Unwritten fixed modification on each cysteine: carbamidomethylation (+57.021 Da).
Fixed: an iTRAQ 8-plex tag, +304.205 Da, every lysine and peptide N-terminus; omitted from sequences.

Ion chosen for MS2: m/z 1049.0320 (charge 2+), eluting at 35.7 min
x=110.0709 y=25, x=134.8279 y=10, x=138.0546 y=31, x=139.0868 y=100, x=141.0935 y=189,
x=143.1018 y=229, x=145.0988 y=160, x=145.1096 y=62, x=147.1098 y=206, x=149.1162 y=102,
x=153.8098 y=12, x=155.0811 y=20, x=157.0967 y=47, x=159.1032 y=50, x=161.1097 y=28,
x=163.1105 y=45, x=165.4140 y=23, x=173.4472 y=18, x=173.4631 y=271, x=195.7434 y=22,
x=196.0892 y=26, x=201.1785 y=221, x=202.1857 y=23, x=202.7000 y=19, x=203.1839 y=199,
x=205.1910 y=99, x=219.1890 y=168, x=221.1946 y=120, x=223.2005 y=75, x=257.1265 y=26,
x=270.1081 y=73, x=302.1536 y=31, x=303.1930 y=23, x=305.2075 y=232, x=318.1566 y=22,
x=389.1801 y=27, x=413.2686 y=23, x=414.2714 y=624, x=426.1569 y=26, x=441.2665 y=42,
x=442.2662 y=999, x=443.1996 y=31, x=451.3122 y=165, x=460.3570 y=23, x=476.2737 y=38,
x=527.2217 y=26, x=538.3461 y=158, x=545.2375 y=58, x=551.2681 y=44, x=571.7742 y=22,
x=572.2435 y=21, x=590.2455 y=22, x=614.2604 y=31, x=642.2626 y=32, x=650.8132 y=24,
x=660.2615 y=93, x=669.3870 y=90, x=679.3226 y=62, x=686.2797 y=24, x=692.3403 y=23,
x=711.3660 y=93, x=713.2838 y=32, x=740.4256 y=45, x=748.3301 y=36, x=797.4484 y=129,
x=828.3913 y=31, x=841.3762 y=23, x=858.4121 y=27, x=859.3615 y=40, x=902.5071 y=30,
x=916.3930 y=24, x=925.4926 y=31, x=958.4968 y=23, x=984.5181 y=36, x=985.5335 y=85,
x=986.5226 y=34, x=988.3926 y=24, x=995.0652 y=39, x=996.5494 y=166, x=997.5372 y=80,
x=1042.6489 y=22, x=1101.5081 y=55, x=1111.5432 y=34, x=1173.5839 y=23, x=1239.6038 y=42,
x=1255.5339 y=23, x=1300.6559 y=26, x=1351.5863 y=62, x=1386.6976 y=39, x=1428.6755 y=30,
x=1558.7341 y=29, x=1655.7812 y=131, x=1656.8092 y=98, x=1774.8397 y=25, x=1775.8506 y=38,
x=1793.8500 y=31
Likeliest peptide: HPGDFGADAQGAMSK
Match probability: 0.99
Theoretical neutral mass: 2096.0570 Da
Precursor error: -3.6 ppm
Observed mass: 2096.049 Da
Peak labels:
  442.2662 b1
  414.2714 a1
  996.5494 y7
  451.3122 y1
  538.3461 y2
  1655.7812 y14
  797.4484 y5
  711.3660 b4
  669.3870 y3
  270.1081 internal-PGD
  679.3226 b11²⁺
  1101.5081 b8
  740.4256 y4
  551.2681 b8²⁺
  1239.6038 y10
  1386.6976 y11
  1111.5432 y8
  828.3913 y14²⁺
  925.4926 y6
  1428.6755 b12
  1558.7341 y13
  110.0709 Imm-H
  650.8132 b10²⁺

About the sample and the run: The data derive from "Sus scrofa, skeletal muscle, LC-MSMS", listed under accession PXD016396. The specimen is from Sus scrofa domesticus. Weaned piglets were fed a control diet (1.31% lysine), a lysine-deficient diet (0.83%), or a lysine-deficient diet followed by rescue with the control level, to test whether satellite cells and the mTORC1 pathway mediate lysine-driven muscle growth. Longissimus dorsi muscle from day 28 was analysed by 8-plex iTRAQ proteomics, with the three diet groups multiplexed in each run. Sample details: run type: fraction series; strain: Duroc x Landrace x Large White crossbred; material: longissimus dorsi skeletal muscle; multiplexed diets: control (1.31% lysine), lysine deficiency (0.83% lysine), lysine rescue, pooled reference; fraction: 10. Proteolysis: trypsin. The spectra come from Orbitrap Fusion, and fragmentation was by HCD.